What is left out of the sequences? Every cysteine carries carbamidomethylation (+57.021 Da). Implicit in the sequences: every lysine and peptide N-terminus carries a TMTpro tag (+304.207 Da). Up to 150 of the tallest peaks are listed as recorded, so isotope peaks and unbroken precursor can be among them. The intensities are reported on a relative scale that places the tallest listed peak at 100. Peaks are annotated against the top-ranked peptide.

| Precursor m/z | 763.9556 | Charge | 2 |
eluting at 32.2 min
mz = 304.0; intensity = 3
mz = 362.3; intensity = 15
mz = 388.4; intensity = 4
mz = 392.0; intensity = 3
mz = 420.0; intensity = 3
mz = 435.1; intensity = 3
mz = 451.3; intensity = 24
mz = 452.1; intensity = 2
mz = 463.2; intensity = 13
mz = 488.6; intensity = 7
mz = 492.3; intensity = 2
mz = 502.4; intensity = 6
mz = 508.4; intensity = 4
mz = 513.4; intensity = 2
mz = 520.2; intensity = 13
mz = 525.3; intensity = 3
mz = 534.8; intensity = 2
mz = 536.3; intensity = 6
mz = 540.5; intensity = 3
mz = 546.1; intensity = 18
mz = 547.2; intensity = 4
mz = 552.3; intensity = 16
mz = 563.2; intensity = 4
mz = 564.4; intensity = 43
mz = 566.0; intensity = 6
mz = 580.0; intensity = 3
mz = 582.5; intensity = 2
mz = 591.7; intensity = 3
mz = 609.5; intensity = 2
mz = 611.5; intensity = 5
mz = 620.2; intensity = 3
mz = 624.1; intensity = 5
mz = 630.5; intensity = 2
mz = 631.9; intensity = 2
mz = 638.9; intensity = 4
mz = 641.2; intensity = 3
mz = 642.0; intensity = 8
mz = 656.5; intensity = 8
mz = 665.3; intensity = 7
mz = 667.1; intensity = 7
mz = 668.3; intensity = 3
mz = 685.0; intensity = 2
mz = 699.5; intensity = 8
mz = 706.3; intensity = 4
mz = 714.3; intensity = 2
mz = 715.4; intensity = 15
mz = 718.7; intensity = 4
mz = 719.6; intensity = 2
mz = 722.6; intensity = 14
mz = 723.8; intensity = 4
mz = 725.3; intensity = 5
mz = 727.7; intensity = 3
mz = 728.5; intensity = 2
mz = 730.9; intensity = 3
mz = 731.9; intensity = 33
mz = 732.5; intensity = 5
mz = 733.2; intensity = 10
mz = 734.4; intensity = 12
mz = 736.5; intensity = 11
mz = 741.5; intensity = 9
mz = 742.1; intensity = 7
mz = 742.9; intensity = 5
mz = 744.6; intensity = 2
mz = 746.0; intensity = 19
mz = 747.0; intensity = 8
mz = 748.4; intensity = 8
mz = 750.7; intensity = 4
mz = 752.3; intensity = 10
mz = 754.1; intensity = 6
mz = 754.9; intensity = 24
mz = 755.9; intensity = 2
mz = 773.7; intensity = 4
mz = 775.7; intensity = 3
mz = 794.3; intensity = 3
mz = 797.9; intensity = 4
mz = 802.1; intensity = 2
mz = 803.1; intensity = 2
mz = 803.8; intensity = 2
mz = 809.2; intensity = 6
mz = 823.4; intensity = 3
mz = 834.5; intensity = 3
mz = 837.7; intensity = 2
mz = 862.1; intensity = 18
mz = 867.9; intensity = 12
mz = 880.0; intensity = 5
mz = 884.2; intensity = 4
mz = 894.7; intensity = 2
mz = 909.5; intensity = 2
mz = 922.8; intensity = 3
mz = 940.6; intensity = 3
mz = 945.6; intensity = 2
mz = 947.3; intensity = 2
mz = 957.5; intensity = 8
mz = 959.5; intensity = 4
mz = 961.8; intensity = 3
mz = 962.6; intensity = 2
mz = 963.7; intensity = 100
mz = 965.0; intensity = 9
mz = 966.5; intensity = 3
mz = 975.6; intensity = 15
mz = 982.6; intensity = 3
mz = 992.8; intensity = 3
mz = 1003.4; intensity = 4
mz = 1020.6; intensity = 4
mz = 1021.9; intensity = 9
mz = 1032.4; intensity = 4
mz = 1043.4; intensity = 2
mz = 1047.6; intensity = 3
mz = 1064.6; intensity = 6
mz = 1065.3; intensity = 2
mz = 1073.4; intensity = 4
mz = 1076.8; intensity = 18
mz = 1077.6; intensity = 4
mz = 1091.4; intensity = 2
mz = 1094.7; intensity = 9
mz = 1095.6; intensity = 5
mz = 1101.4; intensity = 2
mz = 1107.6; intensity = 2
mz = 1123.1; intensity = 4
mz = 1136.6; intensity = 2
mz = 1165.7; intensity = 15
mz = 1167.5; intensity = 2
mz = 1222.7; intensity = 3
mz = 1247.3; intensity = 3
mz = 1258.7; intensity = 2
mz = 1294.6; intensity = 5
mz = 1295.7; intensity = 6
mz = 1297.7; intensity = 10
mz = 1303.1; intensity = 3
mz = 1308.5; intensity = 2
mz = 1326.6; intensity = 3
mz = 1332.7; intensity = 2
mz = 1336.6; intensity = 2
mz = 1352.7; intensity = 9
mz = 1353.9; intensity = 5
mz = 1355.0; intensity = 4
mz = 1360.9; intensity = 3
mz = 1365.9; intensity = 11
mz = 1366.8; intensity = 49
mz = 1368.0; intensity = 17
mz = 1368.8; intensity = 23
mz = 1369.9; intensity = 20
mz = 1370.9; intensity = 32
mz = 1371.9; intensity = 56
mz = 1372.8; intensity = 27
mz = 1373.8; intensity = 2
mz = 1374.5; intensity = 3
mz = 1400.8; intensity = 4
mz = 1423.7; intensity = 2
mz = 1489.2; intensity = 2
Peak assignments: y1 = 451.3, y2 = 552.3, y4 = 752.3, y7 = 963.7, y8 = 1064.6, y9 = 1165.7, b1 = 362.3, b2 = 463.2, b3 = 564.4, b8 = 975.6, b9 = 1076.8, y7-H2O = 945.6, y8-NH3 = 1047.6, b8-H2O = 957.5, a3 = 536.3, precursor-H2O 2+ = 754.9, b9 13C = 1077.6
Hits: {"GTTPGGSITK": 0.99}
Molecular formula: C54[13C]14H117N13[15N]4O21; Monoisotopic mass: 1525.8961 Da; Protein match: Methylcrotonoyl-CoA carboxylase subunit alpha, mitochondrial (Mccc1, Q99MR8); Protein positions: 38-47; Species: Mus musculus; Neutral mass: 1525.897 Da; Cleavage: one end was not made by the enzyme

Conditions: The origin of the sample is Mus musculus. Conditions of this sample: material: liver; mixed channels: liver from 8 mouse strains (129S1/SvImJ, A/J, C57BL/6J, CAST/EiJ, NOD/ShiLtJ, NZO/HlLtJ, PWK/PhJ, WSB/EiJ). Digest: trypsin. Spectra were recorded on Orbitrap Eclipse using CID fragmentation. Fragment tolerance: 0.5 m/z.